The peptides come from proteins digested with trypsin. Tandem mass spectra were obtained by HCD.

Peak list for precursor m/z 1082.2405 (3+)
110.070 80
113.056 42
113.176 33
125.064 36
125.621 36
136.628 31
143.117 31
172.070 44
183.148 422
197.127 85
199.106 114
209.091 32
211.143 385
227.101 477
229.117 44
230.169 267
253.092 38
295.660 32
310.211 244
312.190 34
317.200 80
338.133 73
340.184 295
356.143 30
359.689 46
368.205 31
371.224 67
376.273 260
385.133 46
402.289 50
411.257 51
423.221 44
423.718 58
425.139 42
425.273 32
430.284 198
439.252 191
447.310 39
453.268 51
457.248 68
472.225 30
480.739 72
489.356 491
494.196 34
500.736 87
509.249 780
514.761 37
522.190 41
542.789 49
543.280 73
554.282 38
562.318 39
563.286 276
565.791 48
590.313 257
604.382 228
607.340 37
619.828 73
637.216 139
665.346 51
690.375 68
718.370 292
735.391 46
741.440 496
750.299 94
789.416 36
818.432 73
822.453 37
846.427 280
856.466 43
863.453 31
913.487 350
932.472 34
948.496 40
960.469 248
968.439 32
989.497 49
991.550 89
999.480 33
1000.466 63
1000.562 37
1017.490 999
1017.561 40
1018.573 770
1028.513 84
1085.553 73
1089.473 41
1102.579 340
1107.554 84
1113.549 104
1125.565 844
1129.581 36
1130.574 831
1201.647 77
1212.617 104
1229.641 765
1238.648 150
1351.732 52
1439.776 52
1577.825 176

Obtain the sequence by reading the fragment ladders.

A neutral mass of 3243.700 Da follows from the precursor at m/z 1082.2405 with charge 3+.

Reading the y ions from the C-terminus, with water plus a proton (19.018) as the start:
y1 376.273: +357.255 = K(+229.16)
y2 489.356: +113.083 = L/I
y3 604.382: +115.026 = D
y4 741.440: +137.058 = H
y5 856.466: +115.026 = D
y6 913.487: +57.021 = G
y7 1028.513: +115.026 = D
y8 1125.565: +97.052 = P
y9 1238.648: +113.083 = L/I
y10 1351.732: +113.084 = L/I
y12 1577.825: +226.093 = tentatively E + P, order unknown
The last y ion falls 1666.88 short of MH+, which corresponds to an unresolved gap

The b series is read from the N-terminus and starts from a proton (1.007):
b1 317.200: +316.193 = S with the terminal +229.16
b2 430.284: +113.084 = L/I
b3 590.313: +160.029 = C(+57.02)
b4 718.370: +128.057 = Q
b5 846.427: +128.057 = Q
b6 960.469: +114.042 = N
b7 1017.490: +57.021 = G
b8 1130.574: +113.084 = L/I
b9 1229.641: +99.067 = V
b11 1439.776: +210.135 = tentatively L/I + P, order unknown

Joining the ladders at b 1439.776 and y 1577.825: 228.11 = tentatively D + L/I, or E + V, or M + P, order unknown

Sequence with mass gaps: [TMT6plex]-SLC[Carbamidomethyl]QQNGLV<210.135><228.11><226.093>LLPDGDHDLK[TMT6plex]. Mass does not tell L from I, so L stands for either.

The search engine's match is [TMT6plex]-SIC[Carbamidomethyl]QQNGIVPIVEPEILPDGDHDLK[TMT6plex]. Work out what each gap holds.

210.135 = PI (calculated 210.137)
228.11 = VE (calculated 228.111)
226.093 = PE (calculated 226.095)
Calculated mass 3243.722 Da; observed 3243.700 Da.

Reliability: confident
Assignments: b7 = 1017.49, y8 = 1125.57, b8 = 1130.57, b9 = 1229.64, y4 = 741.44, y2 = 489.36, int(EP) = 227.10, int(PI-CO) = 183.15, int(PI) = 211.14, y6 = 913.49, a8 = 1102.58, int(PEI) = 340.18, b4 = 718.37, b5 = 846.43, y8(2+) = 563.29, tag ion = 230.17, y1 = 376.27, b3 = 590.31, b6 = 960.47, int(IVP) = 310.21, y3 = 604.38, b2 = 430.28, int(PIVE) = 439.25, y12 = 1577.83, y9 = 1238.65, int(PDGDHD) = 637.22, int(EP-CO) = 199.11, b9-NH3 = 1212.62, b8-NH3 = 1113.55, int(VP) = 197.13, y8-H2O = 1107.55, y7 = 1028.51, immonium H = 110.07, b1 = 317.20, a9 = 1201.65, y9(2+) = 619.83, a5 = 818.43, int(EPE-H2O) = 338.13, y6(2+) = 457.25, a4 = 690.38, y4(2+) = 371.22, b7-NH3 = 1000.47, b11 = 1439.78, y10 = 1351.73, int(PEIL) = 453.27, int(PIVEPE) = 665.35, a2 = 402.29, a7 = 989.50, int(PDGD) = 385.13, int(VE) = 229.12, int(NG) = 172.07, y5 = 856.47, int(DGDH) = 425.14, int(PDGDH) = 522.19, a3 = 562.32, int(DH) = 253.09, y8-H2O(2+) = 554.28, y7(2+) = 514.76, y12(2+) = 789.42, a6 = 932.47, b7-H2O = 999.48, int(EP-H2O) = 209.09, int(EPE) = 356.14